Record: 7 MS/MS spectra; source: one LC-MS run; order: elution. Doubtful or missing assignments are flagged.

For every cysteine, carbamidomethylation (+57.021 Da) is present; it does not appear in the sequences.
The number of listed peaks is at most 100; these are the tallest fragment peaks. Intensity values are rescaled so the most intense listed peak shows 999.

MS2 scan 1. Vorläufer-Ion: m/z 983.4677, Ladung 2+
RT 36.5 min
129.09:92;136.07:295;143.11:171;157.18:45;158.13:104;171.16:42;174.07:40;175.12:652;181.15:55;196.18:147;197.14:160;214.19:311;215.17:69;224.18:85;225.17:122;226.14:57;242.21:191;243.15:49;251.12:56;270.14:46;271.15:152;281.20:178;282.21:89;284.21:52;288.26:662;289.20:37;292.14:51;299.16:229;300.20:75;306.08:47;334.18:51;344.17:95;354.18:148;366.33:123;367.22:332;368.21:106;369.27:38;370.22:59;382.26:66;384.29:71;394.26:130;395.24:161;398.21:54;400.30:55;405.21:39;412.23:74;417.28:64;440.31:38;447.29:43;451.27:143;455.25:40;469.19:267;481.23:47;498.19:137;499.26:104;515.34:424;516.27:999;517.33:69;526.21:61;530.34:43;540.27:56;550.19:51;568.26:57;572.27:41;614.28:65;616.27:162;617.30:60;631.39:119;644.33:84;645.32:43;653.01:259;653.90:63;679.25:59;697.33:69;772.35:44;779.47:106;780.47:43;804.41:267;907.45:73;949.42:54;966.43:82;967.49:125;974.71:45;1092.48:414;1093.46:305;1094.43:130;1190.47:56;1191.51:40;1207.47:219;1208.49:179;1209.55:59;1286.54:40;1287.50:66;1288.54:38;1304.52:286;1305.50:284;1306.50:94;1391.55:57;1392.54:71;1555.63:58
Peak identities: Y immonium at 136.07, y1-H2O+ at 157.18, y1-NH3+ at 158.13, y1+ at 175.12, a2+ at 214.19, b2-H2O+ at 224.18, b2-NH3+ at 225.17, b2+ at 242.21, a3+ at 271.15, b3-H2O+ at 281.20, b3+ at 299.16, a4+ at 384.29, b4-H2O+ at 394.26, b4-NH3+ at 395.24, b4+ at 412.23, y4-NH3+ at 498.19, y4+ at 515.34, y5+ at 616.27, y5+ 13C at 617.30, b6-H2O+ at 644.33, y11++ at 653.01, y6+ at 779.47, y6+ 13C at 780.47, y7+ at 907.45, y9+ at 1092.48, y9+ 13C at 1093.46, y10-NH3+ at 1190.47, y10-NH3+ 13C at 1191.51, y10+ at 1207.47, y10+ 13C at 1208.49, y11-H2O+ at 1286.54, y11-NH3+ at 1287.50, y11-NH3+ 13C at 1288.54, y11+ at 1304.52, y11+ 13C at 1305.50, y12+ at 1391.55
Plausible peptides:
* QIGIYSPN(deam)GQQYTPQDR (confidence 95%)
* QIGIYSPNGQ(deam)QYTPQDR (confidence 5%)
Too few site-determining ions to place the modification firmly.
Explained intensity: 48%; Species: Escherichia coli; Neutral mass: 1964.921 Da

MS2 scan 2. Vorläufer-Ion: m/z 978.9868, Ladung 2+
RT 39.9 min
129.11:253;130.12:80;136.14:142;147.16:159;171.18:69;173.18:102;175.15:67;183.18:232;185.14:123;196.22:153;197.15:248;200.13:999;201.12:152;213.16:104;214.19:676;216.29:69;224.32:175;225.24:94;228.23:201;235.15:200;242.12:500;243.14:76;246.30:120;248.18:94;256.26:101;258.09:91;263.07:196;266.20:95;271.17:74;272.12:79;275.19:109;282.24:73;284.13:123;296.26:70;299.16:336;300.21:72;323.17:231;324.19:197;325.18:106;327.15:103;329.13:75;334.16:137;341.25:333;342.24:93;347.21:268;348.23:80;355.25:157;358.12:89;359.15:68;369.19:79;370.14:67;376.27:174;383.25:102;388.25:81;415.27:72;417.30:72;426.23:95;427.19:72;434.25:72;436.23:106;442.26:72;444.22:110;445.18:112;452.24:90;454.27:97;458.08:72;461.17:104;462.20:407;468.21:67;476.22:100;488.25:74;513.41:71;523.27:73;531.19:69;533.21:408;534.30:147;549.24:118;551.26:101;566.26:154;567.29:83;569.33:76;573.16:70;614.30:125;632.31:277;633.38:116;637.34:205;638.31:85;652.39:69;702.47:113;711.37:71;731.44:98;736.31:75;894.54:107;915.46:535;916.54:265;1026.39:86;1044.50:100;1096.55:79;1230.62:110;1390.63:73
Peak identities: y1-H2O+ at 129.11, Y immonium at 136.14, y1+ at 147.16, b2-NH3+ at 183.18, b2+ at 200.13, y2+ at 248.18, a3+ at 271.17, b3-NH3+ at 282.24, b3+ at 299.16, y3+ at 376.27, a4+ at 434.25, b4-H2O+ at 444.22, b4-NH3+ at 445.18, b4+ at 462.20, b5+ at 533.21, b5+ 13C at 534.30, y4-NH3+ or y10++ at 549.24, y4+ at 566.26, y5+ at 637.34, y5+ 13C at 638.31, y6+ at 736.31, y8+ at 894.54, y10+ at 1096.55
Plausible peptides:
* AQVYALNTSDGTVAW(kyn)QTK (confidence 90%)
Explained intensity: 31%; Species: Escherichia coli; Neutral mass: 1955.959 Da

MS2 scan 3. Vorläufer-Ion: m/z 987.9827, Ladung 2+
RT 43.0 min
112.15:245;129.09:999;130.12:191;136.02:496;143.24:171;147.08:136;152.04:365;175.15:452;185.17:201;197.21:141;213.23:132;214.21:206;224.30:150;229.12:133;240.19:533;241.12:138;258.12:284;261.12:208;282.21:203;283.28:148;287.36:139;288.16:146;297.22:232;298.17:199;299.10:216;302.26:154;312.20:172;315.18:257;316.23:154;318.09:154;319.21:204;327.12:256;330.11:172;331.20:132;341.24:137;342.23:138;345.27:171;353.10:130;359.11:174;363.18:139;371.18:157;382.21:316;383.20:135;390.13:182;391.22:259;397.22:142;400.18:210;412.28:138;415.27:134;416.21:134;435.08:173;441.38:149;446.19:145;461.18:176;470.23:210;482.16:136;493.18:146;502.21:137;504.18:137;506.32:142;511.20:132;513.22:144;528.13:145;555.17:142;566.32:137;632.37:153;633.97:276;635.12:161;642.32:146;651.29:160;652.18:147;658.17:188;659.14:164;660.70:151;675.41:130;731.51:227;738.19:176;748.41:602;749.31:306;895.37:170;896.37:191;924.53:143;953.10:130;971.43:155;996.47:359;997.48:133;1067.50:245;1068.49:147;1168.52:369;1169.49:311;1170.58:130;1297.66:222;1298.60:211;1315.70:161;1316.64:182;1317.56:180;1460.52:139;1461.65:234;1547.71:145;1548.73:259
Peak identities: Y immonium at 136.02, y1+ at 175.15, b2-H2O+ at 240.19, b2+ at 258.12, b3-H2O+ at 297.22, b3+ at 315.18, y3+ at 319.21, y4+ at 390.13, a4+ at 400.18, y5+ at 461.18, y6+ at 651.29, y7+ at 748.41, y7+ 13C at 749.31, y8+ at 895.37, y9+ at 996.47, y9+ 13C at 997.48, y10+ at 1067.50, y10+ 13C at 1068.49, y11+ at 1168.52, y11+ 13C at 1169.49, y12+ at 1297.66, y12+ 13C at 1298.60, y14+ at 1547.71
Plausible peptides:
* EKGISYETATFPW(kyn)AASGR (confidence 90%)
Explained intensity: 32%; Species: Escherichia coli; Neutral mass: 1973.951 Da

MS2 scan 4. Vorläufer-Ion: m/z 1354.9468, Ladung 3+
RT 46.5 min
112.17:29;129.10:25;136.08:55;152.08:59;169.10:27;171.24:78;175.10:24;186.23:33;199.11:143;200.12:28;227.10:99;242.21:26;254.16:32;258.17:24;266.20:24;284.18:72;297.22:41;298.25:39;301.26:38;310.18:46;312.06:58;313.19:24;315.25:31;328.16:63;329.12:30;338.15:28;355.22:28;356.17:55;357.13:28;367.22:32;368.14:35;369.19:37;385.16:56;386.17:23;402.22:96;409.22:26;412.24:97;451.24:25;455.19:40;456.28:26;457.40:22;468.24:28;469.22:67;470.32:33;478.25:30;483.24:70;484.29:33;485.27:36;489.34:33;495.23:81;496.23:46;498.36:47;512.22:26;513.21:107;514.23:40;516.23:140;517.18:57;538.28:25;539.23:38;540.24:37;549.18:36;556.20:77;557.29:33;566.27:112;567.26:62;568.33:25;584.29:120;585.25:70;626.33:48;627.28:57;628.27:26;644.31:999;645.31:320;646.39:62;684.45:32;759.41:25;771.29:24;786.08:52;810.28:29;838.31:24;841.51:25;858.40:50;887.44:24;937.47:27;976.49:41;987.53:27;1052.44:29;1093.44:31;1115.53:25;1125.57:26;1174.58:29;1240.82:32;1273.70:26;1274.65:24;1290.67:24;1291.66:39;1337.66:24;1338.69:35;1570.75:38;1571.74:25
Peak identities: y1-H2O+ at 129.10, b2+ at 199.11, y2-H2O+ at 258.17, b3-H2O+ at 310.18, b3+ at 328.16, b4+ at 385.16, b5-H2O+ at 495.23, b5+ at 513.21, b5+ 13C at 514.23, b6-H2O+ at 566.27, b6+ at 584.29, y5-H2O+ at 626.33, y5-NH3+ at 627.28, y5-NH3+ 13C at 628.27, y5+ at 644.31, y5+ 13C at 645.31, y6+ at 759.41, b8+ at 810.28, y7+ at 858.40, b10+ at 1052.44, y9+ at 1115.53, y11+ at 1273.70, y11+ 13C at 1274.65, y14+ at 1570.75, y14+ 13C at 1571.74
Plausible peptides:
* TPEGQAPEEIIM(ox)DQ(deam)HEEIEAVEPEASAEQVDPRDEK (confidence 35%)
* TPEGQAPEEIIM(ox)DQHEEIEAVEPEASAEQVDPRDEK with an M+1 precursor (confidence 30%)
* TPEGQAPEEIIM(ox)DQHEEIEAVEPEASAEQ(deam)VDPRDEK (confidence 15%)
Species: Escherichia coli; Neutral mass: 4061.819 Da

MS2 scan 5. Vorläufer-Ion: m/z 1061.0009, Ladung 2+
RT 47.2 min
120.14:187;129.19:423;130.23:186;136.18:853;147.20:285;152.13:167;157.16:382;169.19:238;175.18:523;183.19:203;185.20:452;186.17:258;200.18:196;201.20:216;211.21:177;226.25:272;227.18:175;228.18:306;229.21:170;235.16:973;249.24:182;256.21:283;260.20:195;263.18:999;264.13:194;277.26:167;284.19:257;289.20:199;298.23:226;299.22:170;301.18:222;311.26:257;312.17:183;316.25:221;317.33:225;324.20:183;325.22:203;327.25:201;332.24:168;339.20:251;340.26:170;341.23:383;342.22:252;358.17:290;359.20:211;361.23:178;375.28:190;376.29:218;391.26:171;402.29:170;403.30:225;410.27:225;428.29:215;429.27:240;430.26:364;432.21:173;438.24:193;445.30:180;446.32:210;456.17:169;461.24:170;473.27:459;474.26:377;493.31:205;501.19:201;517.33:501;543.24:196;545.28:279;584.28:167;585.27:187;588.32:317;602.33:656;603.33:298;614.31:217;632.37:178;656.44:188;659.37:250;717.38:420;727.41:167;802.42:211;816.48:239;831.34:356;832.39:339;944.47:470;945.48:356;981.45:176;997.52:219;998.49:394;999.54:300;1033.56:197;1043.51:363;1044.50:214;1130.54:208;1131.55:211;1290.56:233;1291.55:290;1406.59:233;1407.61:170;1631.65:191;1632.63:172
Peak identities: Y immonium at 136.18, y1-H2O+ at 157.16, y1+ at 175.18, a2+ at 235.16, b2+ at 263.18, y2+ at 289.20, b3-H2O+ at 358.17, b3+ at 376.29, y3+ at 402.29, y4+ at 473.27, y5-H2O+ at 584.28, y5-NH3+ at 585.27, y5+ at 602.33, y5+ 13C at 603.33, y6+ at 717.38, a7+ at 802.42, y14++ at 816.48, y8+ at 945.48, y9+ at 1044.50, y10+ at 1131.55, y11+ at 1291.55, y12+ at 1406.59, y12+ 13C at 1407.61, y14+ at 1631.65, y14+ 13C at 1632.63
Plausible peptides:
* VYLNPQDCSVIN(deam)DEALNR (confidence 55%)
* VYLNPQ(deam)DCSVINDEALNR (confidence 20%)
* VYLN(deam)PQDCSVINDEALNR (confidence 15%)
Too few site-determining ions to place the modification firmly.
Species: Escherichia coli; Neutral mass: 2119.987 Da

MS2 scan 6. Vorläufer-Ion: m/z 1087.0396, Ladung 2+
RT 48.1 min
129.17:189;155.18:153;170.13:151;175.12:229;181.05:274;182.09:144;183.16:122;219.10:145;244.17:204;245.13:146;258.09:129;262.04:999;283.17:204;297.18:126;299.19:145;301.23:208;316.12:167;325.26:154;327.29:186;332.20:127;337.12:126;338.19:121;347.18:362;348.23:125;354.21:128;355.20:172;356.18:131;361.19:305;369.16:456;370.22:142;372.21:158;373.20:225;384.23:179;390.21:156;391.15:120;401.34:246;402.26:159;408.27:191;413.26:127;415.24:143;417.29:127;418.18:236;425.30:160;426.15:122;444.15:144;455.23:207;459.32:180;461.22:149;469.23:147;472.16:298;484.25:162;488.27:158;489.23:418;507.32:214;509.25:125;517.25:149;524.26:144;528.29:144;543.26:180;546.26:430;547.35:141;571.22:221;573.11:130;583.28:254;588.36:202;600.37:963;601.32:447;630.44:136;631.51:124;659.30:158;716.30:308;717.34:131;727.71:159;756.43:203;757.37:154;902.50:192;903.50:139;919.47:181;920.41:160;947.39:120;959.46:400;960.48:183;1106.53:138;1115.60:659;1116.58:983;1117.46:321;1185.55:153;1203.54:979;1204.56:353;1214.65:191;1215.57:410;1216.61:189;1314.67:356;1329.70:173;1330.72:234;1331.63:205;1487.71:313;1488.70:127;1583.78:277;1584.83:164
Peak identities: y1+ at 175.12, b2+ at 219.10, y2-H2O+ at 258.09, b3+ at 347.18, y3-H2O+ at 372.21, y3-NH3+ at 373.20, y3+ at 390.21, b4-NH3+ at 459.32, b5-H2O+ at 573.11, y5-NH3+ at 583.28, y5+ at 600.37, y5+ 13C at 601.32, y7+ at 756.43, y8-NH3+ at 902.50, y8-NH3+ 13C at 903.50, y8+ at 919.47, b9+ at 959.46, b9+ 13C at 960.48, y10+ at 1115.60, y11+ at 1214.65, y12+ at 1329.70
Plausible peptides:
* M(ox)AQEN(deam)PGVDVPVYGVPINTR (confidence 35%)
* M(ox)AQENPGVDVPVYGVPIN(deam)TR (confidence 20%)
* M(ox)AQENPGVDVPVYGVPINTR with an M+1 precursor (confidence 20%)
* M(ox)AQ(deam)ENPGVDVPVYGVPINTR (confidence 5%)
Neutral mass: 2172.065 Da

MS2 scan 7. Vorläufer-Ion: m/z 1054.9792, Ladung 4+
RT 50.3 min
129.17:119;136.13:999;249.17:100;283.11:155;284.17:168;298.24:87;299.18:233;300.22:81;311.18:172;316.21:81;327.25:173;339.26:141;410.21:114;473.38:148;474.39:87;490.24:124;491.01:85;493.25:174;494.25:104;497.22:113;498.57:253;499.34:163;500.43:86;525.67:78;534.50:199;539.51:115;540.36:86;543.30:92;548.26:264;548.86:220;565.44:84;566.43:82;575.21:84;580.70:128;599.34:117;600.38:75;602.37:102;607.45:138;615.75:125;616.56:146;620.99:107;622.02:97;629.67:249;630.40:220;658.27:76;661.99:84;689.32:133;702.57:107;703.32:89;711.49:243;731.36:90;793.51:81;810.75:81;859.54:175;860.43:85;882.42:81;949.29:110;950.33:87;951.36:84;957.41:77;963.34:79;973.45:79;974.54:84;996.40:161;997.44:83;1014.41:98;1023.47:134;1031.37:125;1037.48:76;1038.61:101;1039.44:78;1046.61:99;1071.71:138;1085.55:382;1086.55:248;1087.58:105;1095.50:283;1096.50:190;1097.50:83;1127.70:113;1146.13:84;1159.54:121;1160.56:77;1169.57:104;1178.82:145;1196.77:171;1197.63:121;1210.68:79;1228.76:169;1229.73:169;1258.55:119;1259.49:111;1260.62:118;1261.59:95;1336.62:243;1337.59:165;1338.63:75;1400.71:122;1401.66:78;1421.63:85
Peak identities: Y immonium at 136.13, a2+ at 283.11, b2+ at 311.18, y4+ at 473.38, b4+ at 497.22, y10++ at 543.30, b9++ at 548.26, y5+ at 602.37, b11++ at 711.49, y6+ at 731.36, y8+ at 859.54, y8+ 13C at 860.43, b7+ at 882.42, b8+ at 996.40, b8+ 13C at 997.44, y10+ at 1085.55, y10+ 13C at 1086.55, b9+ at 1095.50, b9+ 13C at 1096.50, y20++ at 1159.54, b10+ at 1258.55, b10+ 13C at 1259.49, y22++ at 1260.62, b11+ at 1421.63
Plausible peptides:
* M(ox)YGEKQENVYYYITTLNENYHM(diox)PAMPEGAEEGIRK (confidence 25%)
* M(ox)YGEKQENVYYYITTLNENYHMPAM(diox)PEGAEEGIRK (confidence 15%)
Too few site-determining ions to place the modification firmly.
Neutral mass: 4215.888 Da

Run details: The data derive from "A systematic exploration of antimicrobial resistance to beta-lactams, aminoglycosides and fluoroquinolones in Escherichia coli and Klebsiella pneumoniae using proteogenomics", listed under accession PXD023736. Biological source: Escherichia coli. Clinical Escherichia coli and Klebsiella pneumoniae isolates were profiled by whole genome sequencing, broth microdilution susceptibility testing and shotgun proteomics to see which antimicrobial resistance proteins can be detected by LC-MS/MS and explain resistance to beta-lactams, aminoglycosides and fluoroquinolones. Protein abundances, including porins, were compared between resistant and susceptible isolates. Sample details: material: cell pellet; medium: Mueller-Hinton II broth; time: overnight culture. The proteins underwent trypsin digestion. Measured on Orbitrap Fusion Lumos (HCD). Fragments were measured at unit resolution, so match them within 0.5 m/z.